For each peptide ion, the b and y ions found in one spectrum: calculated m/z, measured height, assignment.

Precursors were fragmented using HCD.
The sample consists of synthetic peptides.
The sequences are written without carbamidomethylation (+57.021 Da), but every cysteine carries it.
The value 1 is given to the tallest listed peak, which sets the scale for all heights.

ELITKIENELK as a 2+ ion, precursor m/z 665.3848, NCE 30
(147.113,0.27) [y1]
(243.134,0.76) [b2]
(260.197,0.34) [y2]
(356.218,0.13) [b3]
(389.239,0.04) [y3]
(437.256,0.10) [y7 2+]
(457.266,0.10) [b4]
(487.779,0.32) [y8 2+]
(503.282,0.15) [y4]
(535.790,0.03) [b9 2+]
(544.322,0.56) [y9 2+]
(585.361,0.04) [b5]
(600.864,0.32) [y10 2+]
(632.325,0.26) [y5]
(698.445,0.08) [b6]
(745.409,0.55) [y6]
(827.487,0.05) [b7]
(873.504,0.44) [y7]
(941.530,0.06) [b8]
(974.552,1.00) [y8]
(1070.573,0.16) [b9]
(1087.636,0.36) [y9]
(1183.657,0.07) [b10]

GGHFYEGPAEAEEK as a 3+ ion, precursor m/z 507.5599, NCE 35
(115.050,0.01) [b2]
(147.113,0.25) [y1]
(252.109,0.48) [b3]
(276.155,0.45) [y2]
(303.142,0.01) [y5 2+]
(346.145,0.02) [b6 2+]
(374.656,0.05) [b7 2+]
(387.187,1.00) [y7 2+]
(399.178,0.43) [b4]
(405.198,0.14) [y3]
(415.698,0.06) [y8 2+]
(423.182,0.16) [b8 2+]
(458.701,0.04) [b9 2+]
(476.235,0.58) [y4]
(480.219,0.01) [y9 2+]
(523.222,0.01) [b10 2+]
(562.241,0.22) [b5]
(605.278,0.67) [y5]
(635.285,0.01) [y11 2+]
(676.315,0.90) [y6]
(691.283,0.14) [b6]
(748.305,0.65) [b7]
(773.368,0.24) [y7]
(830.389,0.14) [y8]
(916.395,0.04) [b9]

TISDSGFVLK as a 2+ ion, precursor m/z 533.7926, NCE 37
(147.113,0.32) [y1]
(215.139,0.65) [b2]
(260.197,0.63) [y2]
(302.171,0.04) [b3]
(359.265,0.41) [y3]
(417.198,0.01) [b4]
(506.334,0.08) [y4]
(563.355,0.11) [y5]
(650.387,0.39) [y6]
(765.414,0.12) [y7]
(852.446,1.00) [y8]
(965.530,0.02) [y9]

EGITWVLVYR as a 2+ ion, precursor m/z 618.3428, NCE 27
(175.119,0.07) [y1]
(187.071,0.20) [b2]
(300.155,0.14) [b3]
(338.182,0.26) [y2]
(401.203,0.11) [b4]
(418.245,0.04) [y6 2+]
(437.251,0.28) [y3]
(468.769,0.05) [y7 2+]
(525.311,0.01) [y8 2+]
(550.335,0.78) [y4]
(587.282,0.04) [b5]
(649.403,1.00) [y5]
(686.351,0.04) [b6]
(799.435,0.02) [b7]
(835.482,0.84) [y6]
(936.530,0.99) [y7]
(1049.614,0.04) [y8]
(1106.636,0.03) [y9]

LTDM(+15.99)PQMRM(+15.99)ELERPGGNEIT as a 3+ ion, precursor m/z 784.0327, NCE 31
(120.066,0.25) [y1]
(215.139,0.26) [b2]
(233.150,0.11) [y2]
(330.166,0.19) [b3]
(477.201,0.13) [b4]
(633.270,0.02) [b10 2+]
(687.331,0.05) [y7]
(702.313,0.02) [b6]
(759.372,0.05) [y13 2+]
(824.893,0.04) [y14 2+]
(832.384,0.05) [b13 2+]
(843.432,0.02) [y8]
(880.910,0.05) [b14 2+]
(888.922,0.05) [y15 2+]
(937.448,0.58) [y16 2+]
(937.932,0.53) [b16 2+]
(972.474,0.05) [y9]
(994.953,0.14) [b17 2+]
(1010.966,0.18) [y17 2+]
(1059.474,1.00) [b18 2+]
(1068.480,0.27) [y18 2+]
(1085.559,0.04) [y10]
(1116.016,0.08) [b19 2+]
(1119.003,0.15) [y19 2+]

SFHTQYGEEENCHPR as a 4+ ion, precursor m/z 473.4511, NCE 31
(137.082,0.07) [y3 3+]
(175.119,0.11) [y1]
(205.119,0.01) [y3 2+]
(235.108,0.04) [b2]
(272.172,1.00) [y2]
(285.134,0.13) [y4 2+]
(301.140,0.04) [b5 2+]
(342.156,0.11) [y5 2+]
(372.167,0.19) [b3]
(382.672,0.02) [b6 2+]
(406.677,0.13) [y6 2+]
(409.231,0.24) [y3]
(411.182,0.01) [b7 2+]
(430.844,0.02) [y10 3+]
(471.198,0.29) [y7 2+]
(473.214,0.16) [b4]
(535.720,0.14) [y8 2+]
(540.225,0.01) [b9 2+]
(552.899,0.04) [y13 3+]
(564.230,0.58) [y9 2+]
(569.261,0.19) [y4]
(601.273,0.27) [b5]
(601.922,0.02) [y14 3+]
(645.762,0.12) [y10 2+]
(683.304,0.26) [y5]
(760.315,0.01) [y12 2+]
(764.336,0.03) [b6]
(812.347,0.16) [y6]
(821.358,0.04) [b7]
(941.389,0.11) [y7]
(1070.432,0.01) [y8]
(1127.453,0.02) [y9]

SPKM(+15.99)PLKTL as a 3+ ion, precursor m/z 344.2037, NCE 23
(132.102,0.16) [y1]
(157.097,0.18) [b3 2+]
(185.092,0.09) [b2]
(230.615,0.52) [b4 2+]
(233.150,0.21) [y2]
(279.141,0.05) [b5 2+]
(286.194,0.28) [y5 2+]
(313.187,0.51) [b3]
(335.683,0.02) [b6 2+]
(359.712,0.03) [y6 2+]
(361.245,0.54) [y3]
(399.731,0.04) [b7 2+]
(423.760,0.28) [y7 2+]
(450.255,0.30) [b8 2+]
(460.222,0.28) [b4]
(472.286,1.00) [y8 2+]
(474.329,0.11) [y4]
(557.275,0.09) [b5]
(571.381,0.63) [y5]
(670.359,0.07) [b6]
(718.417,0.09) [y6]
(798.454,0.02) [b7]